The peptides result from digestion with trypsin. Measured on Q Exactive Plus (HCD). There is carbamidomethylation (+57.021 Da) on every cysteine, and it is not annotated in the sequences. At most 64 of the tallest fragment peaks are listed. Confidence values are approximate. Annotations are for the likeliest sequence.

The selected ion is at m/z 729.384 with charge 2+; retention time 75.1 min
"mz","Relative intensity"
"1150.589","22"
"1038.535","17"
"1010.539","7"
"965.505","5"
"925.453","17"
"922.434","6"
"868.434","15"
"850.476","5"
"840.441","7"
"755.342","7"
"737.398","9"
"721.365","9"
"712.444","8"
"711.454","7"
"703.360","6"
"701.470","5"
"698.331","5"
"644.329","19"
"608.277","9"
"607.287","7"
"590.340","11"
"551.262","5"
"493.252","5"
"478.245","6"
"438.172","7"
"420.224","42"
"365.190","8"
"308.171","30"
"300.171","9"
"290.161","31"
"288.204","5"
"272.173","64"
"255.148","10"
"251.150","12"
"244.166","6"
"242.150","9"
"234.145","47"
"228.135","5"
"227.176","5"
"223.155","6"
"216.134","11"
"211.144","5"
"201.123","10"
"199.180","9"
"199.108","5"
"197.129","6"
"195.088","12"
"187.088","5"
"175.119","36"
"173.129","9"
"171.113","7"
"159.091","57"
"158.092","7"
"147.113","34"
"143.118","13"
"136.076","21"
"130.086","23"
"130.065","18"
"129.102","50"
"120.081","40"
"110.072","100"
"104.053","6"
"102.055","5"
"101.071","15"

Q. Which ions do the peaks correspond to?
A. 101.071 (imm. Q) | 110.072 (imm. H) | 120.081 (imm. F) | 129.102 (y1-H2O) | 130.086 (y1-NH3) | 143.118 (a2) | 147.113 (y1) | 159.091 (imm. W) | 171.113 (b2) | 195.088 (internal HG) | 216.134 (y2-H2O) | 223.155 (internal LH-CO) | 234.145 (y2) | 251.150 (internal LH) | 290.161 (b3-H2O) | 300.171 (internal IW) | 308.171 (b3) | 365.190 (b4) | 420.224 (y3) | 438.172 (internal HGQD) | 493.252 (b5) | 608.277 (b6) | 644.329 (y11(2+)) | 721.365 (b7) | 737.398 (y6) | 840.441 (a8) | 850.476 (y7) | 868.434 (b8) | 925.453 (b9) | 965.505 (y8) | 1010.539 (a10) | 1038.535 (b10) | 1150.589 (y10)

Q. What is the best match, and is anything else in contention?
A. GLHGQDLFGIWSK (prob. 99%)